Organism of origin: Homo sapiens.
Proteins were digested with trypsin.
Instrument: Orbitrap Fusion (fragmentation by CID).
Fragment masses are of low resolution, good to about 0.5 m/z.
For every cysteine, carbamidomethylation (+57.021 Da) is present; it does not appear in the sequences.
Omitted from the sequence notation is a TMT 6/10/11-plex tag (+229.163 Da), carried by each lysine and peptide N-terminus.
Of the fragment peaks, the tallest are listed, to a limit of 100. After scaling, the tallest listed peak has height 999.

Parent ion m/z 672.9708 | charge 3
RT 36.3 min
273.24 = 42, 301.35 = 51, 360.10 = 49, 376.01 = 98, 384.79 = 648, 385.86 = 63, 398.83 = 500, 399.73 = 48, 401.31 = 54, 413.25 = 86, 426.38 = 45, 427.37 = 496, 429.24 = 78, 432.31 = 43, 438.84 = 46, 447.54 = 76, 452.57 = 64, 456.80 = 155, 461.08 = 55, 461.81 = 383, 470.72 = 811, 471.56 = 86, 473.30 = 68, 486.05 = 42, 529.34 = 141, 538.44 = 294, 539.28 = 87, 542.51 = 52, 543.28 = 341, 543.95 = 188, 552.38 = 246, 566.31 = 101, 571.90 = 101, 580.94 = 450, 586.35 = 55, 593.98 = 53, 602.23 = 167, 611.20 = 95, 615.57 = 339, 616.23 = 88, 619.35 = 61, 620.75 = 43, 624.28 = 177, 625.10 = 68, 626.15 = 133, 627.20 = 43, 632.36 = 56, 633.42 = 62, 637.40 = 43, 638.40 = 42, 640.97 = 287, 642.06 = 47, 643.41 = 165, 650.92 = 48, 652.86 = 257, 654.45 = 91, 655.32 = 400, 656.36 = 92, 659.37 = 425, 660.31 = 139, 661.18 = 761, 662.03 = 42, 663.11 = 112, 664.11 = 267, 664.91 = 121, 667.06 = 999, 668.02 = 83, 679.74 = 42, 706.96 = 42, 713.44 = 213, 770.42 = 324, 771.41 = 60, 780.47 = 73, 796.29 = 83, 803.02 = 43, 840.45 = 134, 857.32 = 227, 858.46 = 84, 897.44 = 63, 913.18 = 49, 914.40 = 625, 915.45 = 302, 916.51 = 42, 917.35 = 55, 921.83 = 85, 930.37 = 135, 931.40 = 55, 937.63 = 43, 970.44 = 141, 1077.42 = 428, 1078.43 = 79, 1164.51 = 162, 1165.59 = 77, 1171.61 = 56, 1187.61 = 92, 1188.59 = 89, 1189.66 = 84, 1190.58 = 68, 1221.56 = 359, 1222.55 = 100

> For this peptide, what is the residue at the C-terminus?
That is arginine (R).

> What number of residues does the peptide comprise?
It contains 21 residues.

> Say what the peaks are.
y7 713.44, y8 770.42, y9 857.32, y9^2 429.24, y10 914.40, y11 1077.42, y12 1164.51, y13 1221.56, y13^2 611.20, y14^2 679.74, b7 659.37, b8 796.29, b8^2 398.83, b9^2 427.37, b10^2 470.72, b11^2 552.38, b12^2 580.94, b13^2 624.28, b14^2 652.86, b20^2 921.83, y10-NH3 897.44, b3-H2O 413.25, b10-H2O^2 461.81, b12-H2O^2 571.90, b6 or y13-H2O^2 602.23, b19^2 or y9-NH3 840.45, parent-H2O^3 667.06, b7 13C 660.31, y8 13C 771.41, y9 13C 858.46, y10 13C 915.45, y11 13C 1078.43, y12 13C 1165.59, y13 13C 1222.55

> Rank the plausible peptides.
SGGGGGGHGSYGSGSSSGGYR
P(correct): 99%

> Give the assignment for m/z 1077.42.
m/z 1077.42, ion y11, the last 11 residues (YGSGSSSGGYR), charge 1+.

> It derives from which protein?
Keratin, type II cytoskeletal 1 (KRT1, P04264), residues 568 to 588.